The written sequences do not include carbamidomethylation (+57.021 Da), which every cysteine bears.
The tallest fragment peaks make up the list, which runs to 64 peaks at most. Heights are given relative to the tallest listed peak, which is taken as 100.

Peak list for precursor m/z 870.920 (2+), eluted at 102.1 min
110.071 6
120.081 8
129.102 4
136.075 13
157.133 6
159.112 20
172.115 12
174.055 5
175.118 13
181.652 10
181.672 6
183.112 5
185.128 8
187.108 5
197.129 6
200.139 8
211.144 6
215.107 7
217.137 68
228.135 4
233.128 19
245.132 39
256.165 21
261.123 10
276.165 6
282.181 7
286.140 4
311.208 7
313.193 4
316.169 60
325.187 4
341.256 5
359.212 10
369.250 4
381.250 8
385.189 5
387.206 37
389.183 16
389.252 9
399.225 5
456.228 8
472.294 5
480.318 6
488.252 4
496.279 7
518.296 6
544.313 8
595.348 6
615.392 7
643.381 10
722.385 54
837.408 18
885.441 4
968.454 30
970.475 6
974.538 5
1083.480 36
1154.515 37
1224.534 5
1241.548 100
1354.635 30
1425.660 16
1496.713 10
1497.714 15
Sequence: MIAALSADMDGFELTR (confidence 99%)
PTMs: none
Elemental formula: C74H121N19O25S2
Calculated monoisotopic mass: 1739.8222 Da
Explained intensity: 69%
Bond coverage: 13 of 15
Protein: Uncharacterized HTH-type transcriptional regulator Rv0472c (Rv0472c, P9WMD9)
Measured neutral mass: 1739.825 Da
Cleavage: one end was not made by the enzyme
Peak assignments:
120.081 → F immonium
157.133 → int IA-28
175.118 → y1
185.128 → int IA
217.137 → a2
245.132 → b2
256.165 → int IAA
276.165 → y2
316.169 → b3
359.212 → a4
369.250 → int IAAL
387.206 → b4
389.252 → y3
518.296 → y4
722.385 → y6
837.408 → y7
968.454 → y8
1083.480 → y9
1154.515 → y10
1224.534 → y11-17
1241.548 → y11
1354.635 → y12
1425.660 → y13
1496.713 → y14
1497.714 → y14+i

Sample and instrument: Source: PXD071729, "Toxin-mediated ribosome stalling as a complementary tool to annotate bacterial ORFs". The sample originates from Mycobacterium tuberculosis H37Rv. The proteins were cleaved with trypsin. These spectra were measured on Orbitrap Eclipse.